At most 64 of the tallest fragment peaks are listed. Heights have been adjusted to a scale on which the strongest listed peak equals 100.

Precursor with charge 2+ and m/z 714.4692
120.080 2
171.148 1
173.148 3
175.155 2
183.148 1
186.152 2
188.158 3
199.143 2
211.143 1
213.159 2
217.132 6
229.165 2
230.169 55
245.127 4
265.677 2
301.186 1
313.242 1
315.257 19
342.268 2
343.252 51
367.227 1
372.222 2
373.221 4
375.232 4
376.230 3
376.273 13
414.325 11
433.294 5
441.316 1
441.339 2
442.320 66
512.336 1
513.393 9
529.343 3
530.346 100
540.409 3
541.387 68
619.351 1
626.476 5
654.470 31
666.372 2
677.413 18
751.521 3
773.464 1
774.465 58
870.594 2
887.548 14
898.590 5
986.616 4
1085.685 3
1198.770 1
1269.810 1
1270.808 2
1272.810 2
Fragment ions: 376.273 -> y1, 433.294 -> y2, 530.346 -> y3, 677.413 -> y4, 774.465 -> y5, 887.548 -> y6, 986.616 -> y7, 1085.685 -> y8, 343.252 -> b1, 442.320 -> b2, 541.387 -> b3, 654.470 -> b4, 751.521 -> b5, 898.590 -> b6, 512.336 -> y3-H2O, 315.257 -> a1, 414.325 -> a2, 513.393 -> a3, 626.476 -> a4, 870.594 -> a6, 171.148 -> int(VV-CO), 183.148 -> int(LP-CO), 199.143 -> int(VV), 211.143 -> int(LP), 213.159 -> int(VL), 217.132 -> int(PF-CO), 245.127 -> int(PF), 120.080 -> imm(F), 230.169 -> whole tag
ID: (tmt)-LVVLPFPGK(tmt) (very strong)
Mods: a TMT 6/10/11-plex tag on the N-terminus and a TMT 6/10/11-plex tag on K9
Mass error: -5.5 ppm
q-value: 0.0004
Measured neutral mass: 1426.924 Da
Stretches of unproven order: none

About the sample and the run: The proteins were cleaved with trypsin. Fragmentation method: HCD.